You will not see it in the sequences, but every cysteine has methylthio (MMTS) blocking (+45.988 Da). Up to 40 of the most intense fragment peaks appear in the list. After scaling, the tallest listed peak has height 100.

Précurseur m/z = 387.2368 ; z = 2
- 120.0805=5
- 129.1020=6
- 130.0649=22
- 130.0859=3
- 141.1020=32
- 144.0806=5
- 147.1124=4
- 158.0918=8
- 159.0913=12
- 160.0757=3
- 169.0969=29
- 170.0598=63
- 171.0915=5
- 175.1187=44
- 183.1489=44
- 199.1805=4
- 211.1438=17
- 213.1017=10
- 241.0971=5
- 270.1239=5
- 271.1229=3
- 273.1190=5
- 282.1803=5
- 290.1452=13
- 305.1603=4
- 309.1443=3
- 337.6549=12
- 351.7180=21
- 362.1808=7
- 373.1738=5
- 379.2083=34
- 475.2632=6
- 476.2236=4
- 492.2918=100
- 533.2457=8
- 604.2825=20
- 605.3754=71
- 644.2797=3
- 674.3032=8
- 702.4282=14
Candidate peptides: {"APILGFR": "99%"}
Chemical formula: C37H60N10O8
Share of listed intensity explained: 66%
Protein match: CRM domain-containing protein (AXG93_3017s1500, A0A176WH21)
Protein positions: 237-243
Observed mass: 772.459 Da
Peak assignments:
imm. F: 120.0805
a2: 141.1020
y1-NH3: 158.0918
b2: 169.0969
y1: 175.1187
int. PI-CO: 183.1489
int. PI: 211.1438
b3: 282.1803
y2-NH3: 305.1603
y6++: 351.7180
y3-NH3: 362.1808
y3: 379.2083
y4-NH3: 475.2632
y4: 492.2918
y5: 605.3754
y6: 702.4282

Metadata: The origin of the sample is Marchantia polymorpha. The sample was digested using trypsin. Setup: Orbitrap Exploris 480, HCD.